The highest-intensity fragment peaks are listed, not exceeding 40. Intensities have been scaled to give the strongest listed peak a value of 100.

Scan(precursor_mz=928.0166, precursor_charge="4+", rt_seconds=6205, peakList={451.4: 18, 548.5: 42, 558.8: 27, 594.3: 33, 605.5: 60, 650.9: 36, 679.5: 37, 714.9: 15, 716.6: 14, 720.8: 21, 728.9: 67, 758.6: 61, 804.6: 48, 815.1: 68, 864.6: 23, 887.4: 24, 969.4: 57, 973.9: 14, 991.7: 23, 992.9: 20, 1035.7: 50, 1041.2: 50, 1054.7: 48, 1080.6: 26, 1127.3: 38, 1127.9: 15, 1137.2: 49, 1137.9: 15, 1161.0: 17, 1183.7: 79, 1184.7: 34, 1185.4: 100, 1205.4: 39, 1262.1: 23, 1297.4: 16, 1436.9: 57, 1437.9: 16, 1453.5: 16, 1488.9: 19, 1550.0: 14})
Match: [TMTpro]-YK[TMTpro]SEALGVGDVK[TMTpro]LPC[Carbamidomethyl]EMDAQGPK[TMTpro], firm
Mods: a TMTpro tag on the N-terminus, a TMTpro tag on K2, a TMTpro tag on K12, carbamidomethylation on C15 and a TMTpro tag on K23; Calculated mass: 3708.0373 Da; Share of listed intensity explained: 77%; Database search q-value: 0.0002; Protein: Testin (TES, Q9UGI8); Species: Homo sapiens; Observed mass: 3708.037 Da; Residues whose order the peaks leave open: Y1-E4, G9-D10, P14-E16, M17-D18
Marked peaks:
451.4 y1
548.5 y2
605.5 y3
804.6 y5
1436.9 y10
1550.0 y11
991.7 y12 2+
1041.2 y13 2+
1127.3 y15 2+
1205.4 y17 2+
1262.1 y18 2+
1297.4 y19 2+
558.8 b4 2+
594.3 b5 2+
650.9 b6 2+
679.5 b7 2+
728.9 b8 2+
815.1 b10 2+
864.6 b11 2+
1080.6 b12 2+
1137.2 b13 2+
758.6 b13 3+
887.4 b16 3+
1453.5 b18 2+
969.4 b18 3+
1488.9 b19 2+
1035.7 b20 3+
1054.7 b21 3+
716.6 y4-NH3
1437.9 y10 13C

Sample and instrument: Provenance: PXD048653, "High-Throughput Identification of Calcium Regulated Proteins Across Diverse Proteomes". Organism of origin: Homo sapiens. Peptides were generated by digestion with trypsin. Data were collected with CID fragmentation on Orbitrap Eclipse. Fragment m/z values are accurate only to about 0.5.